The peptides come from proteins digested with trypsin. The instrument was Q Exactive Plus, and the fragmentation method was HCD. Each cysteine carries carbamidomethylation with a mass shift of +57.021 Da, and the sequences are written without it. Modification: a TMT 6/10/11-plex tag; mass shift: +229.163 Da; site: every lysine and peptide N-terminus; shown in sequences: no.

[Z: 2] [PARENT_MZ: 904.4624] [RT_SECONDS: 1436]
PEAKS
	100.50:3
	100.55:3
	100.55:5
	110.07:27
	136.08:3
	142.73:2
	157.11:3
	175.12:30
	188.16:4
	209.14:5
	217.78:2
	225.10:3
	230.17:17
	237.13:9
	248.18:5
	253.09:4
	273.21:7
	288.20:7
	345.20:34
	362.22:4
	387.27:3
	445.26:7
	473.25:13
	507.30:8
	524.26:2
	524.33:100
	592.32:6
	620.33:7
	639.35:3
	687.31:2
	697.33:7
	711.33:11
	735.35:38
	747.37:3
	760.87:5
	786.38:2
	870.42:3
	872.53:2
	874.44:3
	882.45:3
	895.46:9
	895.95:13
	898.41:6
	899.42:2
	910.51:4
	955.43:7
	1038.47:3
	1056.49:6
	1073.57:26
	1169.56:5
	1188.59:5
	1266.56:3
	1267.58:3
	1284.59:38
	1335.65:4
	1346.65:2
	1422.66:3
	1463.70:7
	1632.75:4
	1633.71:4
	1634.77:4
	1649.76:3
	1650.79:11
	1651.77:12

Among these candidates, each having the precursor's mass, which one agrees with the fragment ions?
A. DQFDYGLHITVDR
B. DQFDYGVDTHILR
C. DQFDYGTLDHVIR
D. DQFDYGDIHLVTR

Best fit: C
Matching b and y ions: 12 for A, 14 for B, 21 for C and 12 for D.

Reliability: 99%
Peak annotations: 110.07 (imm H), 136.08 (imm Y), 157.11 (y1-H2O), 175.12 (y1), 209.14 (HV-CO internal), 225.10 (DH-CO internal), 230.17 (cleaved tag), 237.13 (HV internal), 253.09 (DH internal), 288.20 (y2), 345.20 (b1), 387.27 (y3), 445.26 (a2), 473.25 (b2), 507.30 (y4-NH3), 524.33 (y4), 592.32 (a3), 620.33 (b3), 639.35 (y5), 711.33 (b10^2), 735.35 (b4), 760.87 (b11^2), 870.42 (a5), 895.46 (p-H2O^2), 895.95 (p-NH3^2), 898.41 (b5), 910.51 (y8), 955.43 (b6), 1038.47 (b7-H2O), 1056.49 (b7), 1073.57 (y9), 1169.56 (b8), 1188.59 (y10), 1266.56 (b9-H2O), 1267.58 (b9-NH3), 1284.59 (b9), 1335.65 (y11), 1463.70 (y12)